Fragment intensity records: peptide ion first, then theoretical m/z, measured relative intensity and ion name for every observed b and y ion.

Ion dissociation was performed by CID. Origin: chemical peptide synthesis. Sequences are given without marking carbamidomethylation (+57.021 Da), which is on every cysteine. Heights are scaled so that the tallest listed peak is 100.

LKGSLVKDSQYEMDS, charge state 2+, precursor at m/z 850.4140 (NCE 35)
352.117 1 y3
481.160 2 y4
499.324 3 b5
598.392 12 b6
610.338 3 b11^2
644.223 4 y5
674.859 17 b12^2
701.314 1 y12^2
726.487 8 b7
740.379 34 b13^2
772.282 2 y6
793.872 3 y14^2
797.893 100 b14^2
841.514 11 b8
928.546 3 b9
1056.605 9 b10
1102.436 11 y9
1201.504 6 y10
1219.668 10 b11
1314.588 2 y11
1348.711 8 b12
1401.620 1 y12
1458.642 10 y13

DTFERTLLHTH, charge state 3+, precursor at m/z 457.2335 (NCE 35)
156.077 12 y1
197.595 2 y3^2
217.082 7 b2
254.137 4 y4^2
257.124 3 y2
310.679 4 y5^2
325.151 2 b5^2
361.203 3 y6^2
364.150 3 b3
375.674 6 b6^2
394.183 7 y3
432.217 9 b7^2
439.254 57 y7^2
488.759 6 b8^2
493.193 3 b4
503.775 11 y8^2
507.267 14 y4
557.288 8 b9^2
577.309 100 y9^2
607.812 8 b10^2
620.352 3 y5
627.833 5 y10^2
649.294 2 b5
750.342 3 b6
863.426 2 b7

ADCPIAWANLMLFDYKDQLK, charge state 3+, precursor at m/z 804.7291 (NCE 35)
347.102 8 b3
528.772 1 y8^2
557.239 2 b5
628.276 4 b6
707.376 1 y11^2
764.397 5 y12^2
794.441 1 y6
814.355 1 b7
892.956 24 y14^2
928.474 20 y15^2
985.016 6 y16^2
1033.543 100 y17^2
1056.536 1 y8
1113.558 7 y18^2

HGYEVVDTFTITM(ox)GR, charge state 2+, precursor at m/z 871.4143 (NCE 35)
358.151 13 b3
379.176 9 y3
480.223 32 y4
487.194 44 b4
524.740 4 b9^2
529.253 5 y9^2
575.264 3 b10^2
586.262 64 b5
593.308 22 y5
628.321 4 y11^2
631.806 16 b11^2
682.330 4 b12^2
685.330 61 b6
694.355 35 y6
755.848 4 b13^2
784.359 4 b14^2
800.357 77 b7
802.885 3 y14^2
841.424 39 y7
901.405 13 b8
942.471 58 y8
1048.473 27 b9
1057.498 100 y9
1149.521 14 b10
1156.567 75 y10
1255.635 34 y11
1262.605 16 b11
1363.653 9 b12
1384.678 26 y12
1510.688 3 b13
1547.741 26 y13
1567.710 6 b14
1604.762 26 y14

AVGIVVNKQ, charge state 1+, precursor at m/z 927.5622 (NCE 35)
275.171 3 y2
341.218 32 b4
389.214 39 y3
440.287 70 b5
488.283 56 y4
539.355 67 b6
587.351 33 y5
653.398 35 b7
700.435 6 y6
757.457 55 y7
781.493 100 b8
856.525 2 y8

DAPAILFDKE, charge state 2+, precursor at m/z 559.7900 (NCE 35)
187.071 1 b2
276.155 2 y2
284.124 4 b3
355.161 4 b4
391.182 6 y3
466.758 100 y8^2
468.245 14 b5
486.263 2 b9^2
502.277 2 y9^2
538.251 11 y4
581.329 10 b6
651.335 17 y5
728.398 4 b7
764.419 6 y6
835.456 3 y7
843.425 3 b8
932.509 9 y8
971.520 16 b9

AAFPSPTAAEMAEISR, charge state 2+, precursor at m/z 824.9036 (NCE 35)
375.235 1 y3
474.235 2 b5
504.278 2 y4
575.315 2 y5
588.290 10 y11^2
631.806 1 y12^2
672.335 2 b7
680.332 100 y13^2
706.355 3 y6
743.372 3 b8
753.867 44 y14^2
789.385 2 y15^2
814.409 2 b9
835.398 3 y7
906.435 5 y8
977.472 2 y9
1074.492 2 b11
1145.530 2 b12
1175.573 14 y11
1262.604 4 y12
1274.572 1 b13
1359.657 13 y13
1387.656 2 b14

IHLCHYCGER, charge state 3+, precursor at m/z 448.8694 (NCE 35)
175.119 2 y1
251.150 18 b2
261.110 1 y4^2
331.166 3 b5^2
342.642 10 y5^2
361.183 5 y3
364.234 4 b3
411.172 100 y6^2
412.697 5 b6^2
491.187 16 y7^2
492.713 3 b7^2
521.214 10 y4
524.265 1 b4
547.729 43 y8^2
585.745 4 b9^2
616.258 19 y9^2
661.324 5 b5
684.277 9 y5
821.336 4 y6